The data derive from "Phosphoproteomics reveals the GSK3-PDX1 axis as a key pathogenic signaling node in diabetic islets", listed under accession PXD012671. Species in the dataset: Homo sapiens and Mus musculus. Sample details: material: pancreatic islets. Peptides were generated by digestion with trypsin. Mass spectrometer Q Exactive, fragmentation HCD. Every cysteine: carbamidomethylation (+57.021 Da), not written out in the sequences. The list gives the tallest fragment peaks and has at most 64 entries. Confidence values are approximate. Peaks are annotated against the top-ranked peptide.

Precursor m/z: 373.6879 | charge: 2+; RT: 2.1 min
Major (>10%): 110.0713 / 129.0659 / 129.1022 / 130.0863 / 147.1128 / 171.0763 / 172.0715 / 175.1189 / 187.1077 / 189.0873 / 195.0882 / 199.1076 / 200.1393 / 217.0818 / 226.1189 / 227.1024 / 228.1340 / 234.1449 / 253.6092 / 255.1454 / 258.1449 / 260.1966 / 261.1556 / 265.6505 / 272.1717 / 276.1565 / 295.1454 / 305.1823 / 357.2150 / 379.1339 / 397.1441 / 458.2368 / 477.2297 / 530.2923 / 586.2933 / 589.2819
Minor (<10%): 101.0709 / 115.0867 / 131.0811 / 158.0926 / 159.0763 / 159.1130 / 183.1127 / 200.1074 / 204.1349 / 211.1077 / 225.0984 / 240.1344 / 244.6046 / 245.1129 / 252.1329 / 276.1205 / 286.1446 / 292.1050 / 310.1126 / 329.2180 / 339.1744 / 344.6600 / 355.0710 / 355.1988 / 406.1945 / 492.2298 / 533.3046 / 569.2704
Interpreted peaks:
mz,ion
147.1128,y1
204.1349,y2
305.1823,y3
530.2923,y5
265.6505,y5++
217.0818,b2
129.1022,y1-H2O
130.0863,y1-NH3
187.1077,y2-NH3
189.0873,a2
101.0709,imm. Q
Best candidate: TDPQTGK (good, 85%)
Chemical formula: C30H51N9O13 | Precursor error: +0.8 ppm | Intensity explained: 25% | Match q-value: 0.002 | Protein match: Glycerol-3-phosphate dehydrogenase, mitochondrial (GPD2, P43304) | Precursor neutral mass: 745.361 Da | Order not shown by the fragments: T1-D2, P3-Q4